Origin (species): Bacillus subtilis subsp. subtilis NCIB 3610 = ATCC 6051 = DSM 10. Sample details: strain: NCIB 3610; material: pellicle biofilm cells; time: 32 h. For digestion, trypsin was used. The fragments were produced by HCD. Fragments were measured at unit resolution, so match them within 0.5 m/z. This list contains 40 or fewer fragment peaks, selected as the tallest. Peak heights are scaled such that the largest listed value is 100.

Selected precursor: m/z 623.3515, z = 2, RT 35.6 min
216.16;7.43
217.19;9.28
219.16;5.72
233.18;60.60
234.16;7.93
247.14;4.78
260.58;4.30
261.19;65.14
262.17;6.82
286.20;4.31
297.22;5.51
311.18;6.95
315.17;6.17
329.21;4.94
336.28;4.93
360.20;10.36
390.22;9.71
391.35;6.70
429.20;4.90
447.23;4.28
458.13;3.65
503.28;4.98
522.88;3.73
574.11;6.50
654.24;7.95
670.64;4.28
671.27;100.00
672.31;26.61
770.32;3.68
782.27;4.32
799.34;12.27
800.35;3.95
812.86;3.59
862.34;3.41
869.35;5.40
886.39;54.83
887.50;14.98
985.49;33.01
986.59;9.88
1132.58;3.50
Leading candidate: LFVSQPALSQR, probability 99%
Formula: C56H92N16O16
Calculated mass: 1244.6877 Da
Precursor mass error: +0.6 ppm
Explained intensity: 74%
Source protein: Uncharacterized HTH-type transcriptional regulator YkuM (ykuM, O34827)
Location: 25-35
Organism: Bacillus subtilis
Order not shown by the fragments: P6-A7, S9-R11
Labelled peaks: 233.18 is a(2) | 261.19 is b(2) | 336.28 is y(6)(2+) | 360.20 is b(3) | 390.22 is y(3) | 429.20 is b(4)-H2O | 447.23 is b(4) | 503.28 is y(4) | 671.27 is y(6) | 782.27 is y(7)-NH3 | 799.34 is y(7) | 800.35 is y(7)+i | 869.35 is y(8)-NH3 | 886.39 is y(8) | 887.50 is y(8)+i | 985.49 is y(9) | 986.59 is y(9)+i | 1132.58 is y(10)